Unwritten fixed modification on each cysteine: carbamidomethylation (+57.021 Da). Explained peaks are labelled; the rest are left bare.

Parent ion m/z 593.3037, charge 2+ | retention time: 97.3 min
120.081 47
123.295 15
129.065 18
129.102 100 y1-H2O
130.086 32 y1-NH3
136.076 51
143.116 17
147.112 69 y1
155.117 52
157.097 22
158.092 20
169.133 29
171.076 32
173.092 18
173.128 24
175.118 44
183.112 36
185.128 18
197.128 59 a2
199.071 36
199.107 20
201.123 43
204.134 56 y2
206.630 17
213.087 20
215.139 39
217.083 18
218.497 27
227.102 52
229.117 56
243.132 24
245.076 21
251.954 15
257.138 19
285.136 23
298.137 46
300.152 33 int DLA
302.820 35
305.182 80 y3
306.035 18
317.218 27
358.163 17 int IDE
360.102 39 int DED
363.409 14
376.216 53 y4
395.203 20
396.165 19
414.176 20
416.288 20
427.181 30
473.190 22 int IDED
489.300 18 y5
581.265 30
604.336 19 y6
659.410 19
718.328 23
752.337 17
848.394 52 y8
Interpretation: [-17.0265]-QIIDEDLATGK
ID confidence: 0.99
Other candidates: nothing close
Mods: cyclisation to pyroglutamate on the N-terminus
Calculated monoisotopic mass: 1184.5925 Da
Matched intensity: 35%
Cleavages seen: 7 of 10
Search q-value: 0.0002
Protein: Glutamine--tRNA ligase (glnS, B4EV71)
Position in protein: 14-24
Organism: Proteus mirabilis
Measured neutral mass: 1184.593 Da
Order taken from the database: Q1-I3, D4-E5

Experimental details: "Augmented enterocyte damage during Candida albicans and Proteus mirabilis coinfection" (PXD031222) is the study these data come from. Species in the dataset: Candida albicans and Proteus mirabilis HI4320. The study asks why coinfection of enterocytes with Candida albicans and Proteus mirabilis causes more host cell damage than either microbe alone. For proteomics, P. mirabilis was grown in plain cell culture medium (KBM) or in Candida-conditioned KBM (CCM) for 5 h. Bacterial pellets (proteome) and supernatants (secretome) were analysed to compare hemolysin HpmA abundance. The enzyme used for digestion was trypsin. MS instrument: Q Exactive HF.